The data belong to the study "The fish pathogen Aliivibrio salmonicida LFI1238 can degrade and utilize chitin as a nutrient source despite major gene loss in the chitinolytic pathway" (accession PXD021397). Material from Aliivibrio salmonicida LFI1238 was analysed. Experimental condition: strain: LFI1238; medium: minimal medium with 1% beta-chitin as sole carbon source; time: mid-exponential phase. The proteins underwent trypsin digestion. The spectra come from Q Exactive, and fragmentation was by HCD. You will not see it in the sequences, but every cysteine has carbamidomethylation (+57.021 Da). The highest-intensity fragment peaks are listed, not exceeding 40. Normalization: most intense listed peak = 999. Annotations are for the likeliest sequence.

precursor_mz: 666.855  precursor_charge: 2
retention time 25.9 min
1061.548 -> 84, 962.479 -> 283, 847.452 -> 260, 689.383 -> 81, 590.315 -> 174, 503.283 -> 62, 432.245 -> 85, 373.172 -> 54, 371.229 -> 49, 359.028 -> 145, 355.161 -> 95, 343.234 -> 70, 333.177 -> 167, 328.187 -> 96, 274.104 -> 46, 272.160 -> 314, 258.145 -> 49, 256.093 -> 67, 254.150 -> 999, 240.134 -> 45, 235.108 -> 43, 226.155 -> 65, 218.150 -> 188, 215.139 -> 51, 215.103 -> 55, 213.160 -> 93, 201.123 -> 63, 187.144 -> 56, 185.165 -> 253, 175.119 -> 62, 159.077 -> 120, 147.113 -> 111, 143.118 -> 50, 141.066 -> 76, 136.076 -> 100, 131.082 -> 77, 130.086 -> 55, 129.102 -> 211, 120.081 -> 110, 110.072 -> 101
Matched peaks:
147.11,y1
218.15,y2
333.18,y3
432.25,y4
503.28,y5
590.32,y6
689.38,y7
847.45,y9
962.48,y10
1061.55,y11
159.08,b2
272.16,b3
371.23,b4
129.10,y1-H2O
130.09,y1-NH3
201.12,y2-NH3
141.07,b2-H2O
254.15,b3-H2O
131.08,a2
343.23,a4
185.17,LV-CO internal
187.14,TL-CO internal
213.16,LV internal
215.10,VN(+0.98) internal
215.14,TL internal
240.13,GTV-H2O internal
256.09,N(+0.98)GT-H2O internal
258.15,GTV internal
274.10,N(+0.98)GT internal
328.19,LVN(+0.98) internal
373.17,VN(+0.98)GT internal
Possible identities:
* GTLVN(+0.98)GTVSAVDAK: 99%
Modified residues: deamidation on N5
Molecular formula: C56H97N15O22
Matched intensity: 85%
Cleavages seen: 11 of 13
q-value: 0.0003
Order taken from the database: G1-T2, G6-T7